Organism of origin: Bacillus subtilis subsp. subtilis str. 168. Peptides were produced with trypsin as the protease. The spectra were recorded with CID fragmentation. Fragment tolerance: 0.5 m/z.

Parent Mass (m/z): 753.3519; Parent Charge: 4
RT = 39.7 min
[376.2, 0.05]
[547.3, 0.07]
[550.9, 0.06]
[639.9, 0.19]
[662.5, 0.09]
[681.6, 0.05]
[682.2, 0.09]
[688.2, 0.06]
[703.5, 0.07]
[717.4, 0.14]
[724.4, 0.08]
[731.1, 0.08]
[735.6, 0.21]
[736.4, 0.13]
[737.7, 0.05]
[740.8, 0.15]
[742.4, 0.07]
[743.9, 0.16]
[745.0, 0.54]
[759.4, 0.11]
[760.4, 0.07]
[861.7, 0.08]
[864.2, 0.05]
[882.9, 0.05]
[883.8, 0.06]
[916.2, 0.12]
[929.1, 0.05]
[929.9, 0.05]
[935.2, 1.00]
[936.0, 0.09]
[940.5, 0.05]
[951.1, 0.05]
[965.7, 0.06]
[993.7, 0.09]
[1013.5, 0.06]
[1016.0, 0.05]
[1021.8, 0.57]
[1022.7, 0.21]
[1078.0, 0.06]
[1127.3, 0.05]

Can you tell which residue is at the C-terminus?
Arginine, written R.

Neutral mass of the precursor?
Result 3009.378 Da; calc: (m/z − 1.00728) × 4.

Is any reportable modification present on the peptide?
Nope.

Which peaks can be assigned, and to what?
y4 = 547.3 | y6 +GL = 717.4 | y8 +TF = 965.7 | y15++ = 882.9 | y17+++ +GY = 662.5 | y18++ +G = 1021.8 | y19++ +I = 1078.0 | y23+++ = 861.7 | y24+++ +Y = 916.2 | y25+++ +G = 935.2 | b7 = 759.4 | b14++ = 745.0 | b7-NH3 = 742.4 | b14-H2O++ = 736.4 | y11++ or b18+++ = 639.9 | b7 M+1 = 760.4

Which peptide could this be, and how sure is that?
AHGYDTNPIGGYDKENIAETFGLDKER (confidence 99%)

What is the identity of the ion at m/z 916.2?
The peak at m/z 916.2 is assigned to y24+++, which represents the last 24 residues (YDTNPIGGYDKENIAETFGLDKER), charge 3+.

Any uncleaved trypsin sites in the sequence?
2, located after K14 and K25.

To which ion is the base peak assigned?
The peak at m/z 935.2 belongs to y25+++, i.e. the last 25 residues (GYDTNPIGGYDKENIAETFGLDKER), charge 3+.

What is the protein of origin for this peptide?
Putative NAD(P)H nitroreductase YdgI (ydgI, P96707), residues 152 to 178.